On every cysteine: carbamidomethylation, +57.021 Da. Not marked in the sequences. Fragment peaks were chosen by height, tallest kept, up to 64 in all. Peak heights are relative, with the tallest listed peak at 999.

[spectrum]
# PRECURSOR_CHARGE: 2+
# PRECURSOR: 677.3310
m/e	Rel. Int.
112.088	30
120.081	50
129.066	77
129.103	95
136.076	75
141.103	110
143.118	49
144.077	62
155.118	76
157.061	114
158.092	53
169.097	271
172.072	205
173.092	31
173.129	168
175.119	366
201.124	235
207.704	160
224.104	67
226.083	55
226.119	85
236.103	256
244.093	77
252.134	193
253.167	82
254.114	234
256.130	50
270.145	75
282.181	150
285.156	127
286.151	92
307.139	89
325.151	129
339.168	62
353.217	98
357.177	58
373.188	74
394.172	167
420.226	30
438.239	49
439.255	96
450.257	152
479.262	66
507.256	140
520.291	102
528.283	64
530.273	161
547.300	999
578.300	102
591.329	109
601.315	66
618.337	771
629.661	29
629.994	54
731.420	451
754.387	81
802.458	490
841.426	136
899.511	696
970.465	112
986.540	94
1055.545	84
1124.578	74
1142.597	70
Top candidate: ISS(ph)SPALAPFQR (80%); else ISSS(ph)PALAPFQR (15%)
The site of the modification is ambiguous.
From protein: F-box/LRR repeat containing protein 2 (NCU06250, Q7SBQ7)
Peak assignments (top candidate): 112.09 -> immonium R-17, 120.08 -> immonium F, 141.10 -> PA-28 internal, 158.09 -> y1-17, 169.10 -> PA internal, 173.13 -> a2, 175.12 -> y1, 201.12 -> b2, 256.13 -> SPA internal, 270.15 -> b3-98, 282.18 -> PAL internal, 286.15 -> y2-17, 353.22 -> PALA internal, 357.18 -> b4-98, 373.19 -> PFQ internal, 450.26 -> y8(2+), 528.28 -> y10-98(2+), 530.27 -> y4-17, 547.30 -> y4, 601.32 -> y5-17, 618.34 -> y5, 731.42 -> y6, 802.46 -> y7, 899.51 -> y8, 986.54 -> y9, 1142.60 -> y11-98

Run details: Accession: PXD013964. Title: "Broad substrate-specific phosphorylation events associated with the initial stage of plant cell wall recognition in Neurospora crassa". The specimen is from Neurospora crassa. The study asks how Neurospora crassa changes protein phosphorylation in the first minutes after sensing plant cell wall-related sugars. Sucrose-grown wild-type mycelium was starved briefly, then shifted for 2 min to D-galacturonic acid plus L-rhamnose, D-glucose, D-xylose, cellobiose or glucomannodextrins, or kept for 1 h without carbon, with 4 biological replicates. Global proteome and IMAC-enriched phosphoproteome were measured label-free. The enzyme used for digestion was trypsin. Instrument used: Q Exactive.